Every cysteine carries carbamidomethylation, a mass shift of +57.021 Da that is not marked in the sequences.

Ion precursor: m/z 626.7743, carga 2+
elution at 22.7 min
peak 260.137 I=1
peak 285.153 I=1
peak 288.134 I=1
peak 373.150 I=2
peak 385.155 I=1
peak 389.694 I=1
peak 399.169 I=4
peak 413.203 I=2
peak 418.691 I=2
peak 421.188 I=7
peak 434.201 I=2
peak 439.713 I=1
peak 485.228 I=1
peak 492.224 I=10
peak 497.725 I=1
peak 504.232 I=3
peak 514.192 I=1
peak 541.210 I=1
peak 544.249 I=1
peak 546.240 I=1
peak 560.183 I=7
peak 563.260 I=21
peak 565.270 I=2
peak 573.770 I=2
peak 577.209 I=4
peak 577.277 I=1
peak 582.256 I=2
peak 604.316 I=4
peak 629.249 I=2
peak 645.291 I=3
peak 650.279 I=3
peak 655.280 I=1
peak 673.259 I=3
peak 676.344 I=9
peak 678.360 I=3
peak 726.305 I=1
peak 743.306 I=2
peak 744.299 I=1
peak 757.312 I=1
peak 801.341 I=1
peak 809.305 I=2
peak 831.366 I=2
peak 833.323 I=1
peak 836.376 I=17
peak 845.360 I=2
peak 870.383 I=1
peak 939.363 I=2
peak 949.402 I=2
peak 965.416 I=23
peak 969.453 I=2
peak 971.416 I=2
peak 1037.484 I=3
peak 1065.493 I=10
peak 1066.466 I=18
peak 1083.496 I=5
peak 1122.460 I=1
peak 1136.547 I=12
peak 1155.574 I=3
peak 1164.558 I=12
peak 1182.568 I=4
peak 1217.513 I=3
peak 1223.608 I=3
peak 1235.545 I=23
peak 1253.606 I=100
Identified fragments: a2 = 260.137 | b2 = 288.134 | b3-18 = 399.169 | y7^2+ = 418.691 | y3 = 421.188 | y4 = 492.224 | y5 = 563.260 | b4 = 577.209 | y6 = 676.344 | y7 = 836.376 | y8 = 965.416 | y9 = 1066.466
Suggested sequence: WTECLAACNK 0.99
Modified residues: only the fixed ones | Molecular formula: C52H81N15O17S2 | Intensity explained: 32% | Neutral mass: 1251.534 Da

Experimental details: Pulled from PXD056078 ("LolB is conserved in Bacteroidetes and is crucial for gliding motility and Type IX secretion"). Derived from Flavobacterium johnsoniae. Protease used: trypsin. The instrument in this experiment was timsTOF Pro.